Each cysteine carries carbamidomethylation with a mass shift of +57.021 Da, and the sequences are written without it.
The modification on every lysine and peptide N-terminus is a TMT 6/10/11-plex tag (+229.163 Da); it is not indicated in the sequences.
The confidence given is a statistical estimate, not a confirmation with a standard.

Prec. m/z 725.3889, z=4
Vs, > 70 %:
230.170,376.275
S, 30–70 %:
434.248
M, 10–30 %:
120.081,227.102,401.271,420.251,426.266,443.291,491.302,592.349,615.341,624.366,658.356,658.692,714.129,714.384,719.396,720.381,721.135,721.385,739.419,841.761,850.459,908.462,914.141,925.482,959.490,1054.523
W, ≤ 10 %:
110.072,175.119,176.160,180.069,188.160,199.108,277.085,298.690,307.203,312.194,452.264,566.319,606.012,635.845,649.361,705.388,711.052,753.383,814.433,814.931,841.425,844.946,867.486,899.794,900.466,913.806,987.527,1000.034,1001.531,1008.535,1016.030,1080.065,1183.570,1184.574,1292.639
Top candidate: GRPTPEITW(+3.99)SKEEGEFTDK
P(correct): 85%
Alternatives: something else (15%)
Modifications: oxidation to kynurenine on W9
Formula: C120[13C]12H207N28[15N]3O41
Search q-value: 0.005
Organism: Mus musculus
Observed mass: 2897.526 Da
Order taken from the database: G1-R2, P3-T4, P5-E6, I7-W9, S10-K11, G14-E15
Assigned peaks: 376.275 is y1; 230.170 is whole tag; 434.248 is b6^2; 592.349 is y3; 491.302 is y2; 925.482 is y6; 721.385 is precursor-NH3^4 isotope; 739.419 is y4; 850.459 is b6-NH3; 658.692 is b13^3; 426.266 is b2-NH3; 120.081 is imm. F; 624.366 is b4-NH3; 721.135 is precursor-NH3^4; 841.761 is b18^3; 227.102 is PE internal; 1054.523 is y7; 908.462 is y6-NH3; 443.291 is b2; 867.486 is b6; 1184.574 is y8 isotope; 452.264 is RPTP internal; 1183.570 is y8; 900.466 is y11-H2O^2; 199.108 is PT internal; 814.931 is y10^2 isotope; 987.527 is b13^2; 814.433 is y10^2; 312.194 is b4-H2O^2; 753.383 is y15^3

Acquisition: Species: Mus musculus. Sample details: strain: C57BL/6 background; material: tibialis anterior muscle; health: mixed: healthy and Duchenne muscular dystrophy models; multiplexed genotypes: wild type, mdx, mdx52 (3 mice each); fraction: IEF fraction 63. For digestion, trypsin was used. The instrument in this experiment was Q Exactive; ions were fragmented by HCD.